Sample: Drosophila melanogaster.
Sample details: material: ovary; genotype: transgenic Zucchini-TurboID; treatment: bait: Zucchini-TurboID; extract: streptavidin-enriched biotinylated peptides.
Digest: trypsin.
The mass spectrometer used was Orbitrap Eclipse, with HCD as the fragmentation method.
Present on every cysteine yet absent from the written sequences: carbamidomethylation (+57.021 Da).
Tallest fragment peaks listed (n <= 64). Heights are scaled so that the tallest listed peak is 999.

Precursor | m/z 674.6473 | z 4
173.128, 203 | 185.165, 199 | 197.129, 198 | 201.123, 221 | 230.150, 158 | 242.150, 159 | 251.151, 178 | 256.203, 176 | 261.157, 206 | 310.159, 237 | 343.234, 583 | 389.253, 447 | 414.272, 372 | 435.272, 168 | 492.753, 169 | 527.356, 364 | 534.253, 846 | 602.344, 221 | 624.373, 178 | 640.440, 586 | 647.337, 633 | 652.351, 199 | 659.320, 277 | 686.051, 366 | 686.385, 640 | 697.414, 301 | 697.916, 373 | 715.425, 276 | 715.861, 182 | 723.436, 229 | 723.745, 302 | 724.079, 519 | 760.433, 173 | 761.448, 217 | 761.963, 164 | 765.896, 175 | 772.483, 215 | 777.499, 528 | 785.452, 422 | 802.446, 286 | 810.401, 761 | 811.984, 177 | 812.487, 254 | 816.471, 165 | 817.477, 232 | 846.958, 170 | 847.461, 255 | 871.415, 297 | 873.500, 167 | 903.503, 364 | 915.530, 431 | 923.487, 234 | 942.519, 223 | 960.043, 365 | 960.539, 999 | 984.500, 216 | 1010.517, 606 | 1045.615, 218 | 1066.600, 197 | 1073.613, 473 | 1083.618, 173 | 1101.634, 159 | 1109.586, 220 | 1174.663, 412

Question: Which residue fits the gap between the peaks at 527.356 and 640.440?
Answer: The interval measures 113.084 and matches leucine or isoleucine (L/I), residue mass 113.084.

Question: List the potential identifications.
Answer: FVRAQLTGSITKFDGALIHLIAPVK
Estimated confidence: 99%

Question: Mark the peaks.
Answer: int SI-CO = 173.128, int PV = 197.129, int SI = 201.123, int TK = 230.150, int QL = 242.150, int IH = 251.151, y3 = 343.234, y7^2+ = 389.253, y4 = 414.272, int ALIH = 435.272, y5 = 527.356, b5 = 602.344, y6 = 640.440, b19^3+ = 686.051, b19^3+ iso1 = 686.385, y13^2+ = 697.414, y13^2+ iso1 = 697.916, b6 = 715.425, b20^3+ = 723.745, b20^3+ iso1 = 724.079, y7 = 777.499, y15^2+ = 811.984, y15^2+ iso1 = 812.487, b7 = 816.471, b23^3+ = 817.477, b16^2+ = 846.958, b16^2+ iso1 = 847.461, b8 = 873.500, b17^2+ = 903.503, b9-H2O = 942.519, b18^2+ = 960.043, a10 = 1045.615, b10 = 1073.613, b11 = 1174.663
Likely also present: YKPGVVSALVSLYLGTDNK (3+), giving y2 = 261.157, y5 = 534.253, y6 = 647.337, b8 = 802.446, y7 = 810.401, b9 = 915.530, y8 = 923.487, y9 = 1010.517, b11 = 1101.634, y10 = 1109.586